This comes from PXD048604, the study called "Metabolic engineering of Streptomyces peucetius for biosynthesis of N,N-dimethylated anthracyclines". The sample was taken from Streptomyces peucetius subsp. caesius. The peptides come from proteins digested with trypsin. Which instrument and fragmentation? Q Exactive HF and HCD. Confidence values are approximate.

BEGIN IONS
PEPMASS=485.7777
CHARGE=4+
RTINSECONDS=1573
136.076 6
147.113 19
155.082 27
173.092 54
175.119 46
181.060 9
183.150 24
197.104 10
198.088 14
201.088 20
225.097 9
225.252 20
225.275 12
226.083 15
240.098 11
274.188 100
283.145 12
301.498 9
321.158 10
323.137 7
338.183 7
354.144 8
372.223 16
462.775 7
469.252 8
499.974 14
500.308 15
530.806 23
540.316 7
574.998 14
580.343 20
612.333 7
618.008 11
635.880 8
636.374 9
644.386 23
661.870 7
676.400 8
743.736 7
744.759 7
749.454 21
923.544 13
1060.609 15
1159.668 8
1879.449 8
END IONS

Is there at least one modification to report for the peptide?
No modifications to list.

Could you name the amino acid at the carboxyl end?
K (lysine).

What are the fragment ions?
147.113 [y1], 173.092 [a2], 201.088 [b2], 372.223 [y4], 499.974 [y14^3], 500.308 [y14^3 iso1], 530.806 [y10^2], 540.316 [y6], 580.343 [y11^2], 635.880 [y12-NH3^2], 644.386 [y12^2], 749.454 [y14^2], 923.544 [y9], 1060.609 [y10], 1159.668 [y11]

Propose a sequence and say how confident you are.
1. AEQNPLKVHNLRPAPGAK: 99%

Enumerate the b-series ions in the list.
b2.

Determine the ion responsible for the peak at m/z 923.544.
m/z 923.544 is assigned as y9, that is, the last 9 residues (NLRPAPGAK), charge 1+.

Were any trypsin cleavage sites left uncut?
Number missed: 1, directly after K7.

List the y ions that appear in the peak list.
y1, y4, y6, y9, y10, y11, y12 and y14.